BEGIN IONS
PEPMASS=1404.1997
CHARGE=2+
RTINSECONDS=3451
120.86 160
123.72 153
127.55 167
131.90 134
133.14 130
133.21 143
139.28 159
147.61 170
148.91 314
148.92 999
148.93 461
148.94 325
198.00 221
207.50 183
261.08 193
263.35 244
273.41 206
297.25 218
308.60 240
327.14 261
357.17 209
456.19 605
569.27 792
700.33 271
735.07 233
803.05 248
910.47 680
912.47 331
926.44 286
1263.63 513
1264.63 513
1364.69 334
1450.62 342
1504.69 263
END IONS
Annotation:
- y6, 700.33
- y8 +PL, 910.47
- y12, 1263.63
- y13 +T, 1364.69
- b2 +(+26.02)-HY, 327.14
- b3 +E, 456.19
- b4 +L, 569.27
- b7 +PM(+15.99)L, 926.44
- y12 M+1, 1264.63
Proposed peptides:
* (+26.02)-HYELPM(+15.99)LLTTTTTPAANPLFGGYEK, 0.40
Observed mass: 2806.385 Da

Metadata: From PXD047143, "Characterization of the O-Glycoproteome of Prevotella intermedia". The sample was sourced from Prevotella intermedia ATCC 25611 = DSM 20706. Experimental condition: strain: ATCC 25611. Digestion of the proteins employed trypsin. Acquired on Orbitrap Fusion Lumos.